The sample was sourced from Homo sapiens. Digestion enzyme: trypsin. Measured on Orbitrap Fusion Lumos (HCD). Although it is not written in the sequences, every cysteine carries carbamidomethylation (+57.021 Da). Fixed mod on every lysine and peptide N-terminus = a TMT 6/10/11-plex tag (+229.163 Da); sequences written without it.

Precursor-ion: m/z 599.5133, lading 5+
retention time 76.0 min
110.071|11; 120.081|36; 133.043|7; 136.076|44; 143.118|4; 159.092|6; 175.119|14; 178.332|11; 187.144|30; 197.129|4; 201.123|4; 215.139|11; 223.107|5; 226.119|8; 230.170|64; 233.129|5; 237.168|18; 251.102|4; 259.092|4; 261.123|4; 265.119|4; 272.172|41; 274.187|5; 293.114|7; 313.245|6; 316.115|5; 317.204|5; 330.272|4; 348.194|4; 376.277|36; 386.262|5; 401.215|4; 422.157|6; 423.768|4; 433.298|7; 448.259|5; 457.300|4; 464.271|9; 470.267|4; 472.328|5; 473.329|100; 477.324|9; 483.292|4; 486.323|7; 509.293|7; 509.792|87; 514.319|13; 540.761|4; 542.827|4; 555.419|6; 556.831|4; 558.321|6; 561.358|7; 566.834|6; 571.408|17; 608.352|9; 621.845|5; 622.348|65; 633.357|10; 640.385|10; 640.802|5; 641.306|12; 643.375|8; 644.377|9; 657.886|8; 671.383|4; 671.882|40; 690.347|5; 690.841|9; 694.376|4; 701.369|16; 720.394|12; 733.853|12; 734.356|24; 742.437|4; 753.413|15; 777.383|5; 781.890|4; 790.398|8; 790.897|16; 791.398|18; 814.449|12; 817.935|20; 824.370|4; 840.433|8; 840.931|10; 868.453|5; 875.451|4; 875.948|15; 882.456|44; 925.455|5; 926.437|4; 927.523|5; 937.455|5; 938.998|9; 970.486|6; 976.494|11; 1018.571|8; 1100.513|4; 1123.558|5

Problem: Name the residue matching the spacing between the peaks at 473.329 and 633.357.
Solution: Here the gap is 160.028, a match for cysteine (C) with carbamidomethylation with its residue mass of 160.031.

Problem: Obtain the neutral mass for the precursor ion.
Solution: 2992.530 Da [(m/z − 1.00728) × 5].

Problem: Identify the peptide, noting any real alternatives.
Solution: MQKGDPQVYEELFSYSCPK
How sure: 0.99

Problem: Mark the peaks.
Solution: 120.081: Imm-F; 133.043: Imm-C(cam); 136.076: Imm-Y; 223.107: int(SY-CO); 226.119: int(PQ); 230.170: whole tag; 237.168: y2^2+; 251.102: int(SY); 259.092: int(EE); 265.119: int(YE-CO); 293.114: int(YE); 348.194: int(LFS); 376.277: y1; 422.157: int(YEE); 423.768: b3^2+; 473.329: y2; 486.323: int(QK); 509.792: b5^2+; 558.321: b6^2+; 622.348: b7^2+; 633.357: y3; 671.882: b8^2+; 720.394: y4; 753.413: b9^2+; 817.935: b10^2+; 882.456: b11^2+; 938.998: b12^2+; 970.486: y6; 1018.571: b5

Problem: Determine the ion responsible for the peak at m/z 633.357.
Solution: The peak at m/z 633.357 belongs to y3, i.e. the last 3 residues (CPK), charge 1+.

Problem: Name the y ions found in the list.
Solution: y1, y2, y3, y4 and y6.

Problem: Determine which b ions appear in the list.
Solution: b3, b5, b6, b7, b8, b9, b10, b11 and b12.